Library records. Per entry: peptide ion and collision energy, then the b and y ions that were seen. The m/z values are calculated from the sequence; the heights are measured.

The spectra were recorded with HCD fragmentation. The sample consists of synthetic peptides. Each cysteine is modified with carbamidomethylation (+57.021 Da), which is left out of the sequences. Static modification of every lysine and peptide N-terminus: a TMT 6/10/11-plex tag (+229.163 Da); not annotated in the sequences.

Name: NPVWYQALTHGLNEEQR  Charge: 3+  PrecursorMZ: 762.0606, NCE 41
- m/z:175.119; intensity:41; id:y1
- m/z:303.178; intensity:29; id:y2
- m/z:344.213; intensity:59; id:b1
- m/z:432.220; intensity:11; id:y3
- m/z:441.266; intensity:18; id:b2
- m/z:491.739; intensity:11; id:y8^2
- m/z:540.334; intensity:100; id:b3
- m/z:542.263; intensity:1; id:y9^2
- m/z:561.263; intensity:4; id:y4
- m/z:598.805; intensity:1; id:y10^2
- m/z:675.306; intensity:10; id:y5
- m/z:726.414; intensity:78; id:b4
- m/z:748.896; intensity:1; id:b11^2
- m/z:788.390; intensity:12; id:y6
- m/z:845.411; intensity:56; id:y7
- m/z:862.460; intensity:4; id:b13^2
- m/z:889.477; intensity:25; id:b5
- m/z:970.984; intensity:1; id:y16^2
- m/z:982.470; intensity:25; id:y8
- m/z:1017.536; intensity:16; id:b6
- m/z:1083.518; intensity:17; id:y9
- m/z:1088.573; intensity:12; id:b7
- m/z:1196.602; intensity:8; id:y10
- m/z:1201.657; intensity:3; id:b8
- m/z:1267.639; intensity:9; id:y11
- m/z:1395.698; intensity:3; id:y12
- m/z:1558.761; intensity:2; id:y13

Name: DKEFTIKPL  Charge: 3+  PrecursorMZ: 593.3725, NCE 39
- m/z:132.102; intensity:1; id:y1
- m/z:229.155; intensity:100; id:y2
- m/z:345.197; intensity:47; id:b1
- m/z:351.731; intensity:14; id:b2^2
- m/z:416.252; intensity:58; id:b3^2
- m/z:489.787; intensity:32; id:b4^2
- m/z:540.310; intensity:68; id:b5^2
- m/z:586.413; intensity:32; id:y3
- m/z:596.853; intensity:35; id:b6^2
- m/z:699.497; intensity:9; id:y4
- m/z:702.455; intensity:3; id:b2
- m/z:717.460; intensity:16; id:y8^2
- m/z:775.482; intensity:15; id:b7^2
- m/z:800.544; intensity:11; id:y5
- m/z:831.498; intensity:6; id:b3
- m/z:947.613; intensity:6; id:y6
- m/z:978.566; intensity:4; id:b4
- m/z:1076.655; intensity:2; id:y7
- m/z:1079.614; intensity:10; id:b5
- m/z:1192.698; intensity:9; id:b6

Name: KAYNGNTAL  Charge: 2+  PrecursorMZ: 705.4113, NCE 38
- m/z:132.102; intensity:5; id:y1
- m/z:203.139; intensity:6; id:y2
- m/z:304.187; intensity:1; id:y3
- m/z:468.289; intensity:18; id:b4^2
- m/z:496.800; intensity:23; id:b5^2
- m/z:553.822; intensity:100; id:b6^2
- m/z:587.428; intensity:12; id:b1
- m/z:604.345; intensity:67; id:b7^2
- m/z:639.864; intensity:25; id:b8^2
- m/z:658.465; intensity:7; id:b2
- m/z:821.529; intensity:4; id:b3
- m/z:935.571; intensity:6; id:b4
- m/z:992.593; intensity:4; id:b5
- m/z:1106.636; intensity:8; id:b6
- m/z:1207.684; intensity:1; id:b7

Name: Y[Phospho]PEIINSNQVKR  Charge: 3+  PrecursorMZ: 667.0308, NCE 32
- m/z:175.119; intensity:31; id:y1
- m/z:266.692; intensity:2; id:y2^2
- m/z:316.226; intensity:3; id:y3^2
- m/z:380.256; intensity:8; id:y4^2
- m/z:437.277; intensity:7; id:y5^2
- m/z:473.200; intensity:54; id:b1
- m/z:480.793; intensity:14; id:y6^2
- m/z:532.377; intensity:3; id:y2
- m/z:537.815; intensity:17; id:y7^2
- m/z:594.357; intensity:21; id:y8^2
- m/z:631.445; intensity:2; id:y3
- m/z:650.899; intensity:33; id:y9^2
- m/z:699.295; intensity:24; id:b3
- m/z:715.420; intensity:4; id:y10^2
- m/z:759.504; intensity:3; id:y4
- m/z:763.946; intensity:100; id:y11^2
- m/z:812.379; intensity:29; id:b4
- m/z:912.987; intensity:23; id:b11^2
- m/z:925.463; intensity:14; id:b5
- m/z:960.579; intensity:3; id:y6
- m/z:1039.506; intensity:6; id:b6
- m/z:1074.622; intensity:5; id:y7

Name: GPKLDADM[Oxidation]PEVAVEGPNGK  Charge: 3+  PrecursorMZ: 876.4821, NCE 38
- m/z:287.192; intensity:9; id:b1
- m/z:322.700; intensity:2; id:y4^2
- m/z:371.255; intensity:3; id:b3^2
- m/z:376.276; intensity:13; id:y1
- m/z:427.797; intensity:4; id:b4^2
- m/z:433.297; intensity:24; id:y2
- m/z:485.310; intensity:52; id:b5^2
- m/z:520.829; intensity:6; id:b6^2
- m/z:547.340; intensity:11; id:y3
- m/z:578.342; intensity:100; id:b7^2
- m/z:644.393; intensity:20; id:y4
- m/z:651.860; intensity:8; id:b8^2
- m/z:701.414; intensity:36; id:y5
- m/z:741.502; intensity:5; id:b3
- m/z:764.908; intensity:6; id:b10^2
- m/z:830.457; intensity:16; id:y6
- m/z:854.586; intensity:3; id:b4
- m/z:929.525; intensity:7; id:y7
- m/z:969.613; intensity:13; id:b5
- m/z:1000.562; intensity:13; id:y8
- m/z:1040.651; intensity:2; id:b6
- m/z:1099.631; intensity:2; id:y9
- m/z:1155.677; intensity:21; id:b7
- m/z:1325.726; intensity:1; id:y11

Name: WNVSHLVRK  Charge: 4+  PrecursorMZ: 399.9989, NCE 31
- m/z:294.534; intensity:13; id:y5^3
- m/z:316.226; intensity:7; id:y3^2
- m/z:323.545; intensity:7; id:y6^3
- m/z:356.568; intensity:1; id:y7^3
- m/z:372.768; intensity:32; id:y4^2
- m/z:376.276; intensity:9; id:y1
- m/z:407.907; intensity:2; id:b8^3
- m/z:416.250; intensity:18; id:b1
- m/z:427.230; intensity:1; id:b5^2
- m/z:441.298; intensity:71; id:y5^2
- m/z:484.814; intensity:100; id:y6^2
- m/z:530.292; intensity:82; id:b2
- m/z:534.348; intensity:10; id:y7^2
- m/z:591.369; intensity:6; id:y8^2
- m/z:611.356; intensity:5; id:b8^2
- m/z:629.361; intensity:15; id:b3
- m/z:716.393; intensity:8; id:b4